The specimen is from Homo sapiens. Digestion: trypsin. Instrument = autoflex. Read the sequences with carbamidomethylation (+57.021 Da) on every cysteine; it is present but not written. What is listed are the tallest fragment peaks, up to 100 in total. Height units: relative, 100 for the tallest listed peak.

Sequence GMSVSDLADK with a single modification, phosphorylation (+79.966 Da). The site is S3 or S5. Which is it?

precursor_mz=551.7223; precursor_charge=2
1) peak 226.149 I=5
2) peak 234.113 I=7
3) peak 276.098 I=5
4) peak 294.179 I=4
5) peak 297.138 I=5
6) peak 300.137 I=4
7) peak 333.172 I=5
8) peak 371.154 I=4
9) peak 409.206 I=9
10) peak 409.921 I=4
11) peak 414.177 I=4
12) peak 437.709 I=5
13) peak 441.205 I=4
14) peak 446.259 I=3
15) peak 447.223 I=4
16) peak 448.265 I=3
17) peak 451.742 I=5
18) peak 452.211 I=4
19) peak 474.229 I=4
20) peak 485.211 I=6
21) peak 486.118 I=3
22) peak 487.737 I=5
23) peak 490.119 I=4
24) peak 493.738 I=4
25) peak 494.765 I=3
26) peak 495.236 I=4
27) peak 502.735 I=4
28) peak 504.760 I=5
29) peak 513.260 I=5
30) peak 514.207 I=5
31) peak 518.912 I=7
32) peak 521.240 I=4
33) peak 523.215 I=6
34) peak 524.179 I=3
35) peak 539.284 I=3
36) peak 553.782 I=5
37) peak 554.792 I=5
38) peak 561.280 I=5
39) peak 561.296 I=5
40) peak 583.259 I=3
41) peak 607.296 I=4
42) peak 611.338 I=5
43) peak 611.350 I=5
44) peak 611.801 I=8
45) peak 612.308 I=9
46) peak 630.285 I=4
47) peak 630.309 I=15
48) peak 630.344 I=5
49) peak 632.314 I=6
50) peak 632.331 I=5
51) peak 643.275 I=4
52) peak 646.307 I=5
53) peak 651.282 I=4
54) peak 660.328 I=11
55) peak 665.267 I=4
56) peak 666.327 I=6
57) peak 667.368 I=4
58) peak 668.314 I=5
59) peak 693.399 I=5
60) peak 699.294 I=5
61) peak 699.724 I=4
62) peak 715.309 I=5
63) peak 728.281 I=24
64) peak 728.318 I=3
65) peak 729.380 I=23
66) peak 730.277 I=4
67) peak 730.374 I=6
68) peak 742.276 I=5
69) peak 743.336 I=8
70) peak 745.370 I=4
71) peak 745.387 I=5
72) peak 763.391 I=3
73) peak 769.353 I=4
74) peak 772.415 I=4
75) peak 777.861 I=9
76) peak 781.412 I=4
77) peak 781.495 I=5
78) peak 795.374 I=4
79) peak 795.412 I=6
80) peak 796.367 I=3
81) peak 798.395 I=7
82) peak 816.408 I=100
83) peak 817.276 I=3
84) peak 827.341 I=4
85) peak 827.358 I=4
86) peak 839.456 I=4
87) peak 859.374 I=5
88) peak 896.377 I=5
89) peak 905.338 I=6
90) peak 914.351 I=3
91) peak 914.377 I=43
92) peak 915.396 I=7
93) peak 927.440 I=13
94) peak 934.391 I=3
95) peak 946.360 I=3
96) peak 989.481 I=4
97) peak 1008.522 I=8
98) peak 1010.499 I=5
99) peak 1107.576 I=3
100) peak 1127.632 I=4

The ion evidence from b3 at 276.098, y6 at 728.281 and y7 at 827.358 matches a modified S5 and not a modification on S3. The site is S5, and the peptide is written GMSVS(+79.97)DLADK.

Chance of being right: 0.99
Marked peaks: 276.098 is b3, 333.172 is y3, 414.177 is y7 2+, 446.259 is y4, 474.229 is y9-H3PO4 2+, 502.735 is precursor-H3PO4 2+, 514.207 is y9-H2O 2+, 523.215 is y9 2+, 561.280 is y5, 630.309 is y6-H3PO4, 728.281 is y6, 729.380 is y7-H3PO4, 743.336 is b8-H3PO4, 816.408 is y8-H3PO4, 827.358 is y7, 896.377 is y8-H2O, 914.377 is y8